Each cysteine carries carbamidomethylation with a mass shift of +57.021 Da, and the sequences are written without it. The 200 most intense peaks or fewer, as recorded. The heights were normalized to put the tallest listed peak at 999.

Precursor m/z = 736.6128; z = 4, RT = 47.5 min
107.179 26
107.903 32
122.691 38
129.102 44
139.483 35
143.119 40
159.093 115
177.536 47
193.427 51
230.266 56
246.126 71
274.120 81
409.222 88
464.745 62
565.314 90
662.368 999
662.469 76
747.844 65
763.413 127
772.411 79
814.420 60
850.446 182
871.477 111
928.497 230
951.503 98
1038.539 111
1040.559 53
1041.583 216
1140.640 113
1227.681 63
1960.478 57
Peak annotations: W immonium = 159.093; SW-CO internal = 246.126; SW internal = 274.120; y3 = 409.222; b9 2+ = 464.745; y5 = 565.314; y6 = 662.368; y7 = 763.413; b7 = 772.411; b16-NH3 2+ = 814.420; y8 = 850.446; b8 = 871.477; b9 = 928.497; y9 = 951.503; y10 = 1038.539; b10 = 1041.583; b11 = 1140.640; b12 = 1227.681
Suggested sequence: KN[+0.9840]GAWTLVGIVSWGSSTCSTSTPGVYAR
Confidence in the match: 80%
Alternative assignments: other (20%)
Observed mass: 2942.422 Da

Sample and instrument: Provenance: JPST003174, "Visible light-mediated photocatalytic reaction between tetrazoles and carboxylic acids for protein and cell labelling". Enzyme used for proteolysis: trypsin. Fragmentation mode: HCD.